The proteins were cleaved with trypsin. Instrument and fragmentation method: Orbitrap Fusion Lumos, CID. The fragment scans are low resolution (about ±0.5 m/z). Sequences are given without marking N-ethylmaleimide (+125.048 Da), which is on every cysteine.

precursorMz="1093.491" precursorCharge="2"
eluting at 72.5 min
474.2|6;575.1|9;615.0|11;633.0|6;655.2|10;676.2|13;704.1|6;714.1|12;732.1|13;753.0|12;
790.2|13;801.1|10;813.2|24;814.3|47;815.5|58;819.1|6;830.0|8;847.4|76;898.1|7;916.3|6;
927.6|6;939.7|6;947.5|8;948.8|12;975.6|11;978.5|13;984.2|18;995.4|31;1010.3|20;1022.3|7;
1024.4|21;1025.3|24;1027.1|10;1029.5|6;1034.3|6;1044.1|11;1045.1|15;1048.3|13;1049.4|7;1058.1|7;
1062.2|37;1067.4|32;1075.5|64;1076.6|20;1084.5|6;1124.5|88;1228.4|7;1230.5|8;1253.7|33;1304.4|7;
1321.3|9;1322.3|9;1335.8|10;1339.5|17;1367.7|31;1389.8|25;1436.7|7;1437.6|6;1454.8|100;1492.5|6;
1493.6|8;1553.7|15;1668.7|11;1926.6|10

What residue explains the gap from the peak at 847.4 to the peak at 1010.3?
Taking the difference yields 162.9, in agreement with tyrosine (Y), residue mass 163.1.

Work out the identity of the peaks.
474.2: y4; 575.1: y5 +T; 676.2: y6 +T; 790.2: y7 +N; 847.4: y8 +G; 1010.3: y9 +Y; 1067.4: y10 +G; 1124.5: y11 +G; 1253.7: y12 +E; 1367.7: y13 +N; 1454.8: y14 +S; 1553.7: y15 +V; 1668.7: y16 +D; 948.8: y17++ +C; 984.2: y18++ +A; 633.0: b5; 732.1: b6 +V; 819.1: b7 +S; 1062.2: b9 +NE; 1339.5: b12 +GGY; 1926.6: b18; 1436.7: y14-H2O; 975.6: y18-H2O++; 615.0: b5-H2O; 714.1: b6-H2O; 801.1: b7-H2O; 916.3: b8-NH3; 1045.1: b9-NH3; 1321.3: b12-H2O; 1322.3: b12-NH3; 1492.5: b14-H2O; 1493.6: b14-NH3; 704.1: a6; 1034.3: a9; 1084.5: precursor-H2O++

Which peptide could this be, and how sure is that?
- SMACDVSNEGGYGNTTTLLK - very high, 99%

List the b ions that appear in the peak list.
b5, b6, b7, b9, b12 and b18.

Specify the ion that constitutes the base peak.
Assignment for m/z 1454.8: y14, i.e. the last 14 residues (SNEGGYGNTTTLLK), charge 1+.